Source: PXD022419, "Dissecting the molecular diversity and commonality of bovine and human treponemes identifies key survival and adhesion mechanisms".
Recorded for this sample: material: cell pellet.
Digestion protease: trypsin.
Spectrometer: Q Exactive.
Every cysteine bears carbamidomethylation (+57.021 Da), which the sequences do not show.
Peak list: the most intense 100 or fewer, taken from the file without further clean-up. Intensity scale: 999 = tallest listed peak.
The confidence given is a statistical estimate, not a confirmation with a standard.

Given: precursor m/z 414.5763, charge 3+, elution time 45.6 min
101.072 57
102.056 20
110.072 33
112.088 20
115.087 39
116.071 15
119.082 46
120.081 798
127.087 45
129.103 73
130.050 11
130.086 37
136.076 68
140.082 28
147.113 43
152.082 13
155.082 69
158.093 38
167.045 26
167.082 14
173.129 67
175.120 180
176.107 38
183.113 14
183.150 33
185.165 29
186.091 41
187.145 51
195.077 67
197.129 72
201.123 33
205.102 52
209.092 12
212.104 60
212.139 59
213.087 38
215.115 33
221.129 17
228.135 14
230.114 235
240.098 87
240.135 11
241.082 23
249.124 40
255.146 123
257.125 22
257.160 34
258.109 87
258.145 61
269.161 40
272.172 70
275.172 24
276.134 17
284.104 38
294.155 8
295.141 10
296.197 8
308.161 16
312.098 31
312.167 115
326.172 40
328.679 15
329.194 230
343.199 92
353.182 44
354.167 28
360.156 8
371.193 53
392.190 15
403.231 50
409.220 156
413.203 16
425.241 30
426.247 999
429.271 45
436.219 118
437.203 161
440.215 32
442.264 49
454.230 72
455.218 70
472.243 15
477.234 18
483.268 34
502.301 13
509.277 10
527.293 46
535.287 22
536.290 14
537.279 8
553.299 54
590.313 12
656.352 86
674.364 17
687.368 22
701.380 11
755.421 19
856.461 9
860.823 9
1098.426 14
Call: TQIVIPLSDQK - fairly high, 90%
PTMs: none; Theoretical neutral mass: 1240.7027 Da; Mass error: +3.5 ppm; Matched intensity: 15%; Cleavages seen: 8 of 10; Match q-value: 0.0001; Protein: P83100 family protein (HMPREF9195_00864, A0AA87NV34); Residues: 179-189; Measured neutral mass: 1240.707 Da; Stretches of unproven order: T1-Q2, S8-D9
Assignments: imm. Q = 101.072 | y(1)-H2O = 129.103 | y(1)-NH3 = 130.086 | y(1) = 147.113 | b(2)-H2O = 212.104 | b(2)-NH3 = 213.087 | b(2) = 230.114 | y(2)-H2O = 257.160 | y(2)-NH3 = 258.145 | y(2) = 275.172 | b(3)-NH3 = 326.172 | b(3) = 343.199 | b(4)-NH3 = 425.241 | b(4) = 442.264 | y(4) = 477.234 | y(5) = 590.313 | y(6) = 687.368